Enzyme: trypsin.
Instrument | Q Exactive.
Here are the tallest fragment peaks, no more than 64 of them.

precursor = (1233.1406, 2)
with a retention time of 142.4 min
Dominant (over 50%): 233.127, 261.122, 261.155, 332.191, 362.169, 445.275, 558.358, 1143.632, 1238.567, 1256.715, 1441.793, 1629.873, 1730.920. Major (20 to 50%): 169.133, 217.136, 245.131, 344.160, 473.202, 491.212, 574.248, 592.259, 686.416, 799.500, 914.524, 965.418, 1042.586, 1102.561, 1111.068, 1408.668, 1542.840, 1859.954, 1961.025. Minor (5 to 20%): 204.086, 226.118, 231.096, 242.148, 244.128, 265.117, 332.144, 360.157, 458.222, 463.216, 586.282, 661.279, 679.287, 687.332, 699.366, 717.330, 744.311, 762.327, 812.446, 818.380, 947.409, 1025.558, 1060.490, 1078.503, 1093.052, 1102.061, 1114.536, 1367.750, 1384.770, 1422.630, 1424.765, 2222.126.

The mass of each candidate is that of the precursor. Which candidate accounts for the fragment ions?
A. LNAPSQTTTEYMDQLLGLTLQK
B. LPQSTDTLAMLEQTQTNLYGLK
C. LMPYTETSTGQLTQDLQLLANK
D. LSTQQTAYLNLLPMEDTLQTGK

It is C, LMPYTETSTGQLTQDLQLLANK. Number of matched b and y ions: 0 for A, 0 for B, 19 for C and 0 for D.

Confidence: 0.90
Fragment annotation: y2 = 261.155, y3 = 332.191, y4 = 445.275, y5 = 558.358, y6 = 686.416, y7 = 799.500, y8 = 914.524, y9 = 1042.586, y10 = 1143.632, y11 = 1256.715, y12 = 1384.770, y13 = 1441.793, y14 = 1542.840, y15 = 1629.873, y16 = 1730.920, y17 = 1859.954, y18 = 1961.025, y20^2 = 1111.068, b2 = 245.131, y2-17 = 244.128, y9-17 = 1025.558, y12-17 = 1367.750, y13-17 = 1424.765, y20-18^2 = 1102.061, y20-17^2 = 1102.561, b6-18 = 717.330, a2 = 217.136, internal TE = 231.096, internal PY-28 = 233.127, internal QL = 242.148, internal PY = 261.122, internal YT = 265.117, internal TET = 332.144, internal PYT-18 = 344.160, internal PYT = 362.169, internal LTQD = 458.222, internal PYTE = 491.212, internal PYTET = 592.259, internal PYTETS = 679.287